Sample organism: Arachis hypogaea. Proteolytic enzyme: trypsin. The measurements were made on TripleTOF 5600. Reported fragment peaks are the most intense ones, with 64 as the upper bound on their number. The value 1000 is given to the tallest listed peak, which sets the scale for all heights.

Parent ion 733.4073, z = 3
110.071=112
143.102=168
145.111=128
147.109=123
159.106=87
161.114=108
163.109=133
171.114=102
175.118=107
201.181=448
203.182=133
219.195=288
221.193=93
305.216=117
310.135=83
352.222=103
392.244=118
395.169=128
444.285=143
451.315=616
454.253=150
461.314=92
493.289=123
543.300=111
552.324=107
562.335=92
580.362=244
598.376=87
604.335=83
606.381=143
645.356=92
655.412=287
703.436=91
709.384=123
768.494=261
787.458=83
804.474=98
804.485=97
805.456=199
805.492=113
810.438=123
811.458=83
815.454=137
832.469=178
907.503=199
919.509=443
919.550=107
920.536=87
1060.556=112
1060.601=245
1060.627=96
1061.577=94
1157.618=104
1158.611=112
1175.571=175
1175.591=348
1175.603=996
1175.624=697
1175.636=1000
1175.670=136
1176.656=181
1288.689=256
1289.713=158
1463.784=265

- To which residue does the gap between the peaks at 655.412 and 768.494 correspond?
  The observed gap, 113.082, agrees with the residue mass of leucine or isoleucine (L/I), 113.084.

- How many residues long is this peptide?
  15 residues long.

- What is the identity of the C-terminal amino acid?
  Lysine (K).

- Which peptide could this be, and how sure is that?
  [+304.2054]-STLQANPNNSVIGFK[+304.2054] (confidence 99%)

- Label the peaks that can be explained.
  451.315 -> y1, 919.509 -> b6, 655.412 -> y3, 768.494 -> y4, 805.456 -> b5, 606.381 -> b3, 493.289 -> b2, 392.244 -> b1, 598.376 -> y2, 787.458 -> b5-18

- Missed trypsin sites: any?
  Missed sites: 0.

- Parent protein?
  phosphoribosylformylglycinamidine synthase (Ahy_A08g040231, A0A445BYL8), residues 382 to 396 (shared; other genes: 1).

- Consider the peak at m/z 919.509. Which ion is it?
  At m/z 919.509: b6, corresponding to the first 6 residues (STLQAN), charge 1+.